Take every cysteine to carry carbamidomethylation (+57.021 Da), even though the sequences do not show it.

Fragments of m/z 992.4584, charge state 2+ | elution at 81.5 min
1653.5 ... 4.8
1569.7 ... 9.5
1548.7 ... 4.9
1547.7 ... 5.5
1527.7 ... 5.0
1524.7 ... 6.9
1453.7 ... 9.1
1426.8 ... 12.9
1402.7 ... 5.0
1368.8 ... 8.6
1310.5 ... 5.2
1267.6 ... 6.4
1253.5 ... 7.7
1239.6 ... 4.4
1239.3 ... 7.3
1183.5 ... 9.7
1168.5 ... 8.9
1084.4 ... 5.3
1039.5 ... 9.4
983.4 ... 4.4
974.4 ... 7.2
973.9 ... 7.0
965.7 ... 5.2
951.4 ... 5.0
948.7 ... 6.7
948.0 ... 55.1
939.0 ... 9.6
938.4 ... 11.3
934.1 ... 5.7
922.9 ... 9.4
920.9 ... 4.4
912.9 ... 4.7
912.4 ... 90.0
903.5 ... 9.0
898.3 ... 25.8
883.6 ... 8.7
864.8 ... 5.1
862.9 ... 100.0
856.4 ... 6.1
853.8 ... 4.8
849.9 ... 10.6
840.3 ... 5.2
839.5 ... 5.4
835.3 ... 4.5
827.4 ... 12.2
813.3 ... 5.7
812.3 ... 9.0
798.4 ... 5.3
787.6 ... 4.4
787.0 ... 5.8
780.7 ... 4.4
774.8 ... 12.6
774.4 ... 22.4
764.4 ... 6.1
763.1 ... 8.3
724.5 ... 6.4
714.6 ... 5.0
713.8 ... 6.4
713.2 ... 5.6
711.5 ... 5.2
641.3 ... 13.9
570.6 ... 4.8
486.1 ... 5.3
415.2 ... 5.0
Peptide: WVEPEPKEEEAEAEAVAA (99%)
Modified residues: none
Chemical formula: C87H130N20O33
Calculated mass: 1982.9109 Da
Mass error: -4.4 ppm
Explained intensity: 50%
Neutral mass: 1982.902 Da
What each peak is: {"415.2": "b3", "641.3": "b5", "713.2": "y8-H2O", "763.1": "b13 2+", "827.4": "b14 2+", "849.9": "y16 2+", "862.9": "b15 2+", "912.4": "b16 2+", "939.0": "b17-H2O 2+", "948.0": "b17 2+", "1253.5": "b10", "1453.7": "b12", "1524.7": "b13", "1569.7": "y15", "1653.5": "b14"}

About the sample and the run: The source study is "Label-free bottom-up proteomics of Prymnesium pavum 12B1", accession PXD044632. Material from Prymnesium parvum was analysed. Sample conditions: strain: 12B1; material: lyophilized cell pellet; extract: tryptic peptides (urea/SDS lysate). Digestion of the proteins employed trypsin. Acquisition details: instrument Orbitrap Fusion, fragmentation CID. Fragment m/z values are accurate only to about 0.5.